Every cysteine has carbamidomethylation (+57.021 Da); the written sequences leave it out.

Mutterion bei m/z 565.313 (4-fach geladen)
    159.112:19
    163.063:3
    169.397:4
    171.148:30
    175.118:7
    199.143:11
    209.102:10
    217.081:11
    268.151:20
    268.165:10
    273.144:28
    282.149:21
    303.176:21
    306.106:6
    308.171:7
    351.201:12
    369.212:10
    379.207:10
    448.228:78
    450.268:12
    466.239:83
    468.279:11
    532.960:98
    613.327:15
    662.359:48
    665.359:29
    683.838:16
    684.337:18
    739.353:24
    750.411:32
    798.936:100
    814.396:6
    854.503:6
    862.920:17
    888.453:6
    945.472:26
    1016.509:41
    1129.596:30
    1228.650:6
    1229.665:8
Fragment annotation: 175.118 = y1, 888.453 = y7, 945.472 = y8, 1016.509 = y9, 1129.596 = y10, 665.359 = y12^2, 750.411 = y14^2, 798.936 = y15^2, 532.960 = y15^3, 209.102 = b2, 308.171 = b3, 379.207 = b4, 466.239 = b5, 282.149 = b6^2, 662.359 = b7, 448.228 = b5-H2O, 273.144 = b6-H2O^2, 268.165 = internal-PGL, 351.201 = internal-PVPG, 369.212 = internal-PGLT, 468.279 = internal-PGLTV
Suggested sequence: HAVASPVPGLTVIAGGKYTTYR, confident
Elemental formula: C103H164N28O29 | Share of listed intensity explained: 73% | Cleavages seen: 13 of 21 | Precursor neutral mass: 2257.223 Da

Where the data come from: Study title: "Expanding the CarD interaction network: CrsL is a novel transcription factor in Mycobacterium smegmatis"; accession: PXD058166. The sample was taken from Mycolicibacterium smegmatis. Recorded for this sample: material: cells; genotype: ApeB-FLAG; treatment: anhydrotetracycline induction; dose: 10 ng/mL anhydrotetracycline; time: stationary phase (24 h); medium: Middlebrook 7H9 with 0.2% glycerol and 0.05% Tween 80; extract: anti-FLAG immunoprecipitation eluate. Cleavage enzyme: trypsin. MS/MS on Orbitrap Fusion Lumos, fragmentation by HCD.